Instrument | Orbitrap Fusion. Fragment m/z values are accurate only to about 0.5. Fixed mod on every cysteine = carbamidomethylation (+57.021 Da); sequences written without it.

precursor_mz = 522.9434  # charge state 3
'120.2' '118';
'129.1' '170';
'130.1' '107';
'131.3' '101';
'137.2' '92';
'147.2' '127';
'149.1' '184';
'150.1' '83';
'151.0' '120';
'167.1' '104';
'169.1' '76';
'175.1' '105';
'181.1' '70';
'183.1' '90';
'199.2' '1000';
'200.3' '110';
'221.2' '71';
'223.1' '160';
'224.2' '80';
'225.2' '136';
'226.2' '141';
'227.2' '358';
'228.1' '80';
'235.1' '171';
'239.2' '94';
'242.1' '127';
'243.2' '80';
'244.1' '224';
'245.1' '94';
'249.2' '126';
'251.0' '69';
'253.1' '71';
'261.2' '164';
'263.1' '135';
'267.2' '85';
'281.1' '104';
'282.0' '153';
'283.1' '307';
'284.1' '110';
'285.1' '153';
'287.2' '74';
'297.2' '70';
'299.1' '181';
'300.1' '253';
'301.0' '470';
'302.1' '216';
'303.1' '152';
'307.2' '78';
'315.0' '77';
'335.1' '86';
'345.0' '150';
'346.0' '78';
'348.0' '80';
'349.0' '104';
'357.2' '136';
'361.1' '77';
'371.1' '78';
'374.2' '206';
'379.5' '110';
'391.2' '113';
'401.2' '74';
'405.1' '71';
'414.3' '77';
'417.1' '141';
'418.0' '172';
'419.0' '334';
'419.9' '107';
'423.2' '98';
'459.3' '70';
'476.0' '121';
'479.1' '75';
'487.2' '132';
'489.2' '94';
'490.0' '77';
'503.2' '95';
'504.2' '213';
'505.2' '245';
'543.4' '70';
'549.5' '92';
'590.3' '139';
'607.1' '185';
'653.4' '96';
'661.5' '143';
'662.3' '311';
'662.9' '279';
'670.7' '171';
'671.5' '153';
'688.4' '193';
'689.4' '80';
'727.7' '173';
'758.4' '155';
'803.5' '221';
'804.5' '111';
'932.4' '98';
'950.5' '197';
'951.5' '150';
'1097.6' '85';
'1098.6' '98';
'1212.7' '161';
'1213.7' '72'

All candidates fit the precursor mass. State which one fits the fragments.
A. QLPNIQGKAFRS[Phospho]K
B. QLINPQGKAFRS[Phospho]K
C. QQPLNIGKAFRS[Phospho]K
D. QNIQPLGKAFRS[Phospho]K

Answer B: QLINPQGKAFRS[Phospho]K.

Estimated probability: 98%
Ion assignments: y1 = 147.2; y5 = 688.4; y9 = 1098.6; y10 = 1212.7; y10^2 = 607.1; y10^3 = 405.1; b2 = 242.1; b6^2 = 348.0; b9 = 950.5; b9^2 = 476.0; b10 = 1097.6; b10^2 = 549.5; b11^3 = 419.0; y1-H2O = 129.1; y2-NH3 = 297.2; y5-H3PO4 = 590.3; b2-NH3 = 225.2; b12-H3PO4^2 = 662.3; Imm-F = 120.2; y5+i = 689.4; b9+i = 951.5; y10+i = 1213.7